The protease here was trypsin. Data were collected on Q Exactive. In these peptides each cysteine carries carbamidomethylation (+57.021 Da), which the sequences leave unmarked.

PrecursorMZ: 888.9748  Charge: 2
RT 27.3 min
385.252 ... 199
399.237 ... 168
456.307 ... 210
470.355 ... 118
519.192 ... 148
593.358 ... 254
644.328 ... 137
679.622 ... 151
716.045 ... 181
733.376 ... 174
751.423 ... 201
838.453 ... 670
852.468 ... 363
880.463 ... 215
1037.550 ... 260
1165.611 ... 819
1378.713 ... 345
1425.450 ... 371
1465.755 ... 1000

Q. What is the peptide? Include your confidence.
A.
- TPISGGVQNATSAHALPR	0.99

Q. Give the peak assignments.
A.
y3 385.252
y5 593.358
y15^2 733.376
y7 751.423
y17^2 838.453
y8 852.468
precursor-17^2 880.463
y10 1037.550
y11 1165.611
y14 1378.713
y15 1465.755

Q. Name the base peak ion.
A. For m/z 1465.755, the assignment is y15: the last 15 residues (SGGVQNATSAHALPR), charge 1+.